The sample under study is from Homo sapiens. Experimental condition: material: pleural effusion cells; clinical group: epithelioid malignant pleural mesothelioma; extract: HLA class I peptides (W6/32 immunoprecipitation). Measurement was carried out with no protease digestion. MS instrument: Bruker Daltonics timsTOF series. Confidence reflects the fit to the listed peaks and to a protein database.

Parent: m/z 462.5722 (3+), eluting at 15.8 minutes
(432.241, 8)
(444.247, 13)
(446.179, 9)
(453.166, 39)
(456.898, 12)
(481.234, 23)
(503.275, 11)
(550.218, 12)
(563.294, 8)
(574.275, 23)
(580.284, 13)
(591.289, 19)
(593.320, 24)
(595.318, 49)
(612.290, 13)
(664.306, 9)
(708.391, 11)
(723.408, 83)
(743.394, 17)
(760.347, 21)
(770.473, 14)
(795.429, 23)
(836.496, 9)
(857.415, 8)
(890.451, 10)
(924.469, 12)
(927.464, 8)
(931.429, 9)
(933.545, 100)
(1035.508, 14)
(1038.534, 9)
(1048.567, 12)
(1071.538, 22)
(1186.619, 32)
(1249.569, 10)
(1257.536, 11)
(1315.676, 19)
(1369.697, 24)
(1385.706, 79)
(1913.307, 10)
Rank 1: AEHDPLKGRLSY [very strong]
Monoisotopic mass: 1384.7099 Da; Share of listed intensity explained: 53%; Bonds covered: 6 of 11; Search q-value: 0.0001; Protein match: Cytoplasmic polyadenylation element-binding protein 2 (CPEB2, Q7Z5Q1); Organism: Homo sapiens
Peaks accounted for: 453.166 b4, 456.898 p-NH3³⁺, 550.218 b5, 593.320 y10²⁺, 595.318 y5, 723.408 y6, 836.496 y7, 933.545 y8, 1048.567 y9, 1186.619 b11-H2O, 1385.706 p